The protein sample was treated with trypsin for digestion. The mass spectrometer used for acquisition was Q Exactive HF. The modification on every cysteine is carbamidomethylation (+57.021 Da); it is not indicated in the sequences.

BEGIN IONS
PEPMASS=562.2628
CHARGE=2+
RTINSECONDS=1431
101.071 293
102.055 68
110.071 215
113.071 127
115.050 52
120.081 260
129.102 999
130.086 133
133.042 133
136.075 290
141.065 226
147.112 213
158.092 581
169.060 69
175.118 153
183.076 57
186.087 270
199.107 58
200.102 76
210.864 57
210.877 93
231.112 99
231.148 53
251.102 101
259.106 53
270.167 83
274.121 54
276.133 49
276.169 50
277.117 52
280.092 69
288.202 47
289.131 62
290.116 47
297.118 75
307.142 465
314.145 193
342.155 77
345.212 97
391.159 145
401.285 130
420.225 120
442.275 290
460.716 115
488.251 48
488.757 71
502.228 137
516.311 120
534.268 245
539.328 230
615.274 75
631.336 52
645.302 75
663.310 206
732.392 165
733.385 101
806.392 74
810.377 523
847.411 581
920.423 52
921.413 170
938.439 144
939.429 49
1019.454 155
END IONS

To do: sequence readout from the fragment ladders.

For the precursor at m/z 562.2628 in charge state 2+, the neutral mass is 1122.511 Da.

Take water plus a proton (19.018) as the start and read the y series from the C-terminus:
y1 147.112: +128.094 = K
y2 307.142: +160.030 = C(+57.02)
y3 420.225: +113.083 = L/I
y4 534.268: +114.043 = N
y5 663.310: +129.042 = E
y6 810.377: +147.067 = F
y7 938.439: +128.062 = Q
From the last y ion to the intact peptide (MH+): 185.08 = a mass that would fit A + N, or G + Q

From the N-terminus, the b series, with one proton (1.007) as its origin:
b2 186.087: +185.080 = a mass that would fit A + N, or G + Q
b3 314.145: +128.058 = Q

Together the steps give <185.080>QFENLCK, with each open stretch written as its mass. L stands for leucine or isoleucine, which have the same mass.

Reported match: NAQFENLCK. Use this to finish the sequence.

185.080 = NA (calculated 185.080)
Peptide mass: 1122.513 Da (calculated).

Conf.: high, 99%
Peak labels: 101.07 immonium Q, 102.06 immonium E, 120.08 immonium F, 129.10 y1-H2O, 130.09 y1-NH3, 133.04 immonium C(cam), 147.11 y1, 158.09 a2, 169.06 b2-NH3, 186.09 b2, 289.13 y2-H2O, 290.12 y2-NH3, 297.12 b3-NH3, 307.14 y2, 314.15 b3, 391.16 int FEN, 420.23 y3, 460.72 y7-H2O++, 534.27 y4, 645.30 y5-H2O, 663.31 y5, 810.38 y6, 920.42 y7-H2O, 921.41 y7-NH3, 938.44 y7